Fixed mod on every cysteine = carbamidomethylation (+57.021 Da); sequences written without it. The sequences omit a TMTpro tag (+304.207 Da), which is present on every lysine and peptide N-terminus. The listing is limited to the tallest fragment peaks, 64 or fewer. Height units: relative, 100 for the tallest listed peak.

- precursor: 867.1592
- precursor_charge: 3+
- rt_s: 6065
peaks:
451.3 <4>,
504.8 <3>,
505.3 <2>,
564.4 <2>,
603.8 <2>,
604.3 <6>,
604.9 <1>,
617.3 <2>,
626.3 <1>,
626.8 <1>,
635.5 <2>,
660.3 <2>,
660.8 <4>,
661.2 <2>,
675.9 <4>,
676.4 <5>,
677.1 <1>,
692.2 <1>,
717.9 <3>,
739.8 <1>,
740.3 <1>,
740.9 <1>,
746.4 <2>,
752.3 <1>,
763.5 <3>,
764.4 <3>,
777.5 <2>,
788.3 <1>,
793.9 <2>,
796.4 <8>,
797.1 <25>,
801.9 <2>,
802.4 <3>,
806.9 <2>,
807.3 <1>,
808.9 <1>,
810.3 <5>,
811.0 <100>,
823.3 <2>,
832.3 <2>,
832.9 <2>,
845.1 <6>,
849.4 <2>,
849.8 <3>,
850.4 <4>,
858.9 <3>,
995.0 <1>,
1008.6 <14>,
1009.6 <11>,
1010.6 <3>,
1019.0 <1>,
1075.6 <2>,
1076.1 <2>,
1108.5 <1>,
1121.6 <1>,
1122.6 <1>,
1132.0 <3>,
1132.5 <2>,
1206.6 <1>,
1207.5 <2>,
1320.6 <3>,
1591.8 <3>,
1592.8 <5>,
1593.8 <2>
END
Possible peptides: {"LQTLGSMSEVQIPFEALK": "strong"}
Precursor mass error: -1.2 ppm | Backbone bonds with an ion: 5 of 17 | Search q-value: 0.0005 | Protein match: Type II/IV secretion system ATP hydrolase TadA/VirB11/CpaF, TadA subfamily (KY5_5140, A0A291QF25) | Protein positions: 328-345 | Observed mass: 2598.456 Da
Marked peaks: 451.3 [y1] | 504.8 [y6^2] | 564.4 [y2] | 675.9 [b10^2] | 796.4 [b12^2] | 845.1 [b13^2] | 1008.6 [y6] | 1009.6 [y6 M+1] | 1591.8 [b12]

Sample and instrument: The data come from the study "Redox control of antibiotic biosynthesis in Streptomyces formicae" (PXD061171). The sample comes from Streptomyces formicae. Experimental condition: material: whole-cell biomass; medium: SFM agar; time: 5 days growth. Protein cleavage by trypsin. Fragmentation was carried out by CID, with Orbitrap Eclipse as the instrument. Fragment tolerance: 0.5 m/z.